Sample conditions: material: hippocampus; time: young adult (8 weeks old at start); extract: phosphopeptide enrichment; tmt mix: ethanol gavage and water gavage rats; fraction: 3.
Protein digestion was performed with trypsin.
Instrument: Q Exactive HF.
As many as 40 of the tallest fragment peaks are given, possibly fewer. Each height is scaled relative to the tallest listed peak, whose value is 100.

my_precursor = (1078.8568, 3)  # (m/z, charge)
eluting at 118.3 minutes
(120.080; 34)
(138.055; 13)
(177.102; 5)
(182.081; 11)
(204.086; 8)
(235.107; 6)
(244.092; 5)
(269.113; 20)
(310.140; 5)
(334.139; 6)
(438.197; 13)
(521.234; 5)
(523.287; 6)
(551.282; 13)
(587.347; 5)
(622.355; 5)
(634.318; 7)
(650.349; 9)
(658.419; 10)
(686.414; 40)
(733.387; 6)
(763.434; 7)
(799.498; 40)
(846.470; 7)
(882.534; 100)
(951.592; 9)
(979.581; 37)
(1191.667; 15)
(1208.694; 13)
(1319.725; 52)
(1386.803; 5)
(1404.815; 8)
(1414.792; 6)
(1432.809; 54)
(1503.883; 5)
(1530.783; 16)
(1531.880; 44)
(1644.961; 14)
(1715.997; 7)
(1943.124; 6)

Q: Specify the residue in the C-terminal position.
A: That is tyrosine (Y).

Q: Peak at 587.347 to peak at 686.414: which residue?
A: For a gap of 99.067, the match is valine (V), with residue mass 99.068.

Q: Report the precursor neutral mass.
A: 3233.549 Da, calculated as (m/z − 1.00728) × 3.

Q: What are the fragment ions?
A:
182.081  y1
269.113  y2
587.347  b3
686.414  b4
799.498  b5
1530.783  b11
882.534  b6-H3PO4
979.581  b7-H3PO4
1191.667  b9-H3PO4
1319.725  b10-H3PO4
1432.809  b11-H3PO4
1531.880  b12-H3PO4
1644.961  b13-H3PO4
1715.997  b14-H3PO4
1943.124  b16-H3PO4
658.419  a4
235.107  int FS
244.092  int DQ
310.140  int PPD
334.139  int FEG
438.197  int PPDQ
551.282  int PPDQL
650.349  int PPDQLV
120.080  imm. F

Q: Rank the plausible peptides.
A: (+304.21)-GQPVLT(+79.97)PPDQLVIANIDQSDFEGFSY (0.99)